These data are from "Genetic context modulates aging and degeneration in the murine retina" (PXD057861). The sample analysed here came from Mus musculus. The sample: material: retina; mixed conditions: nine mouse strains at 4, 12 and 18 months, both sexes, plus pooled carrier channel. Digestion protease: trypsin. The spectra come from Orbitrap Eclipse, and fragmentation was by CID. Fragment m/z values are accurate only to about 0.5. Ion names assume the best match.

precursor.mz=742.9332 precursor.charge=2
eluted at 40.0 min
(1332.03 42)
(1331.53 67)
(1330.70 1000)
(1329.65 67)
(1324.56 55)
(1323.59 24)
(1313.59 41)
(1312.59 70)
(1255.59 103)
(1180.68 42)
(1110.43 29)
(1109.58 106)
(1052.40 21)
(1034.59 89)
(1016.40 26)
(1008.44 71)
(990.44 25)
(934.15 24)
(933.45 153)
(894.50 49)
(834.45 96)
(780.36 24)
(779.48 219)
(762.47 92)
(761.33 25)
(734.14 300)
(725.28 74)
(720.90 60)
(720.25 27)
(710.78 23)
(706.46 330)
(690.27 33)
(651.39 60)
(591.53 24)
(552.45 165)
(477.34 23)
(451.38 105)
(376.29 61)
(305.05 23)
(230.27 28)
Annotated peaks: b1+ (376.29); y1+ (451.38); b2+ (477.34); y2+ (552.45); b3+ (591.53); y3+ (651.39); b4+ (706.46); precursor-H2O++ (734.14); y4-NH3+ (762.47); y4+ (779.48); y4+ isotope (780.36); b5+ (834.45); y5+ (894.50); b6+ (933.45); y6+ (1008.44); b7-H2O+ (1016.40); b7+ (1034.59); y7+ (1109.58); y7+ isotope (1110.43)
Possible sequences: {"[TMTpro]-ATNDQVTK[TMTpro]": "99%"}
Mods: a TMTpro tag on the N-terminus and a TMTpro tag on K8
Calculated monoisotopic mass: 1483.8492 Da
Precursor mass error: +1.8 ppm
Share of listed intensity explained: 52%
Bonds covered: 7 of 7
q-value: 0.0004
Protein match: Isocitrate dehydrogenase [NADP] cytoplasmic (Idh1, O88844)
Location: 51-58
Taxon: Mus musculus
Measured neutral mass: 1483.852 Da
Termini: one end was not made by the enzyme